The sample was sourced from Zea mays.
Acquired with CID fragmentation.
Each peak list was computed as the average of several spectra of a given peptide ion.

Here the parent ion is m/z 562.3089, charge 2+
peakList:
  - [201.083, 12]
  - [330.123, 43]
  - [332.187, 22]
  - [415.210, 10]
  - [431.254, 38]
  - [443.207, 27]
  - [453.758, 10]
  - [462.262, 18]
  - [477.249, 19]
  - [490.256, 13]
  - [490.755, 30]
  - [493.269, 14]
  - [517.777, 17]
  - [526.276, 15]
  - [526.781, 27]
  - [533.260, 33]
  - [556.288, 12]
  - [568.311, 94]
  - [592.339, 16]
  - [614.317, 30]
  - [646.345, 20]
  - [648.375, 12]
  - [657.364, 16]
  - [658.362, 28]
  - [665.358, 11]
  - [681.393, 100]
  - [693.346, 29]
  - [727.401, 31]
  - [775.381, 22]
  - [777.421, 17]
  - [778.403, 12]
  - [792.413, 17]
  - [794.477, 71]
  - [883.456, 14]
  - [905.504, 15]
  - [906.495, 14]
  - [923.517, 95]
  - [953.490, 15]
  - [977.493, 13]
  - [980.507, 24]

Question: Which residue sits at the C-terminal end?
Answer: Lysine [K].

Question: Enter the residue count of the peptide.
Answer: Residues: 10.

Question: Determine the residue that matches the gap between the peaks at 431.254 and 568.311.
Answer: The gap amounts to 137.057; the matching residue is histidine (H) at residue mass 137.059.

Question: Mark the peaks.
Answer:
y3: 332.187
y4: 431.254
y5: 568.311
y6: 681.393
y7: 794.477
y8: 923.517
y8++: 462.262
y9++: 526.781
b2: 201.083
b3: 330.123
b4: 443.207
b5: 556.288
b6: 693.346
b7: 792.413
b9: 977.493
y8-H2O: 905.504
y8-NH3: 906.495
y9-H2O++: 517.777
a4: 415.210
a6: 665.358
internal ELIH: 493.269

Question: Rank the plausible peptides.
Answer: AEELIHVGQK, 0.99

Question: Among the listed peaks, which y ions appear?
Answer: y3, y4, y5, y6, y7, y8 and y9.

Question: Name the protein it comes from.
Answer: Eukaryotic translation initiation factor 3 subunit A (TIF3A1, Q9XHR2), residues 14 to 23.

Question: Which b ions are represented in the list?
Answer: b2, b3, b4, b5, b6, b7 and b9.